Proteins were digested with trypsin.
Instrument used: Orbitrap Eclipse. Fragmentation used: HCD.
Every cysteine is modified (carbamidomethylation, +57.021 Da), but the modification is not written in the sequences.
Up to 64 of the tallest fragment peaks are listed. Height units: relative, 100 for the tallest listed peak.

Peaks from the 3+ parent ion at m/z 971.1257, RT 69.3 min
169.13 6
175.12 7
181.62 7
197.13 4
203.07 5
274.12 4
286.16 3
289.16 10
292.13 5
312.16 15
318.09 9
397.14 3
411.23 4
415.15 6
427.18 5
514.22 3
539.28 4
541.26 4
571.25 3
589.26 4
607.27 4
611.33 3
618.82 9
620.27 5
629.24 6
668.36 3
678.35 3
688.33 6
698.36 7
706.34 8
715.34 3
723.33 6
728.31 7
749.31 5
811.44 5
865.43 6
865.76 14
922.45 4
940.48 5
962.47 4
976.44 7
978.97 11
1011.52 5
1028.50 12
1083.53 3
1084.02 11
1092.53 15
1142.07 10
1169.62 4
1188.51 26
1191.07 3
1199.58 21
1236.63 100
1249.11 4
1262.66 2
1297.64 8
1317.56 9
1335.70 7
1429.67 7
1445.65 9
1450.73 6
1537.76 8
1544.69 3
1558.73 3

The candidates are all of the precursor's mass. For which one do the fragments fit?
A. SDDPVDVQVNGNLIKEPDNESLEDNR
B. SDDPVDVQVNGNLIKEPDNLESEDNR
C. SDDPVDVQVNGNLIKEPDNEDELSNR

B

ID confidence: very strong, 99%
Peak identities: y10 1188.51 | y21^2 1199.58 | y19^2 1092.53 | internal DPV 312.16 | y23^3 isotope 865.76 | y18^2 1028.50 | y19-NH3^2 1084.02 | y17^2 978.97 | y2 289.16 | y20^2 1142.07 | y11 1317.56 | b3 318.09 | y12 1445.65 | y23^2 1297.64 | y8 976.44 | y1 175.12 | b7 728.31 | internal PV-CO 169.13 | y12^2 723.33 | b4 415.15 | y23^3 865.43 | b6 629.24 | y6 749.31 | y5 620.27 | internal DDPV 427.18 | b2 203.07 | y22^2 1249.11 | internal PV 197.13 | internal PVDV 411.23 | internal PVDVQ 539.28 | b5 514.22 | y13 1558.73 | y21-NH3^2 1191.07 | y19-H2O^2 1083.53 | b4-H2O 397.14